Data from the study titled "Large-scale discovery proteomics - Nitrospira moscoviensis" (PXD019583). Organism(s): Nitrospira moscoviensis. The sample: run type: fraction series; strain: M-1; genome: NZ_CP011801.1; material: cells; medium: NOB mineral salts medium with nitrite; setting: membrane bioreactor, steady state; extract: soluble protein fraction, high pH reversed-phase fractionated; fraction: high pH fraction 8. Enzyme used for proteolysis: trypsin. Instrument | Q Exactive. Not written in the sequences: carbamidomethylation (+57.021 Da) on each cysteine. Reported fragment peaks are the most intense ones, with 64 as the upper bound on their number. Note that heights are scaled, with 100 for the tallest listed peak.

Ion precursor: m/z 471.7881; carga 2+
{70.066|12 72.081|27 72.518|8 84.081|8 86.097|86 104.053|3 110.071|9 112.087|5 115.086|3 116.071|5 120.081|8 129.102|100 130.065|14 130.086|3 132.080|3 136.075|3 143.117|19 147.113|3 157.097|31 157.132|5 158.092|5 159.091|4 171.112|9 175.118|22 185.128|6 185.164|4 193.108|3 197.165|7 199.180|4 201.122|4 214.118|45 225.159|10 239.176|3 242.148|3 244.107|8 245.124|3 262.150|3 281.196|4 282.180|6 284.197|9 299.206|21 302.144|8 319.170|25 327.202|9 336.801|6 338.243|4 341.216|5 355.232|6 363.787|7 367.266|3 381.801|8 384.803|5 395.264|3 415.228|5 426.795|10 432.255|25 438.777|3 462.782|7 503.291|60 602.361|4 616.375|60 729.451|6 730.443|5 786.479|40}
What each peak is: 175.12 -> y1 | 262.15 -> y2 | 319.17 -> y3 | 432.26 -> y4 | 503.29 -> y5 | 616.38 -> y6 | 729.45 -> y7 | 786.48 -> y8 | 157.10 -> b2 | 214.12 -> b3 | 327.20 -> b4 | 158.09 -> y1-17 | 245.12 -> y2-17 | 302.14 -> y3-17 | 415.23 -> y4-17 | 129.10 -> a2 | 299.21 -> a4 | 462.78 -> prec-18(2+) | 143.12 -> int(GL-28) | 157.13 -> int(LA-28) | 171.11 -> int(GL) | 185.13 -> int(LA) | 242.15 -> int(AIG) | 284.20 -> int(GLL) | 355.23 -> int(GLLA) | 72.08 -> immonium V | 86.10 -> immonium L/I | 112.09 -> immonium R-17
Shortlist:
1) GVGLLAIGSR [99%]
Matched intensity: 77%; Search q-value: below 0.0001; Source protein: Putative Universal stress protein UspA (NITMOv2_3819, A0A0K2GH77); Protein's organism: Nitrospira moscoviensis; Observed mass: 941.562 Da; Order taken from the database: G1-V2